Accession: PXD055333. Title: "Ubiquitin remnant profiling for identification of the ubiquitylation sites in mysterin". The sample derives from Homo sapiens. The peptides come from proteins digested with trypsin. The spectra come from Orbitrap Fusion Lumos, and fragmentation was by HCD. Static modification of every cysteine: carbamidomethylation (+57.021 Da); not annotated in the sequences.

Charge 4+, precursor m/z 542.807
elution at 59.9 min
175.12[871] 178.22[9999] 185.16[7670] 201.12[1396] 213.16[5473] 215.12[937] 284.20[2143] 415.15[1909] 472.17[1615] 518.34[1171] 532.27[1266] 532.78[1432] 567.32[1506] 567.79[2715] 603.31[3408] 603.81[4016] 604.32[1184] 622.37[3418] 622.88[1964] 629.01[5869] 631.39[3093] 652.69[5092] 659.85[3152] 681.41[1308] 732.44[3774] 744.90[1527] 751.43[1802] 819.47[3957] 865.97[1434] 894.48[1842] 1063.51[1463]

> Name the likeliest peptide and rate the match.
  IVAPGK[+114.0429]GILAADESTGSIAKR | almost certain, 99%

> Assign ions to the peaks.
y1 at 175.12 | a2 at 185.16 | int SI at 201.12 | b2 at 213.16 | b3 at 284.20 | y10^2 at 532.27 | y10^2 isotope at 532.78 | y11^2 at 567.79 | y12^2 at 603.31 | y12^2 isotope at 603.81 | y18^3 at 629.01 | y6 at 631.39 | y19^3 at 652.69 | y13^2 at 659.85 | y7 at 732.44 | y15^2 at 744.90 | y8 at 819.47 | y16^2 at 865.97 | y17^2 at 894.48

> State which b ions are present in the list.
b2 and b3.

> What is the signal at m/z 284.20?
The ion at m/z 284.20 is b3, corresponding to the first 3 residues (IVA), charge 1+.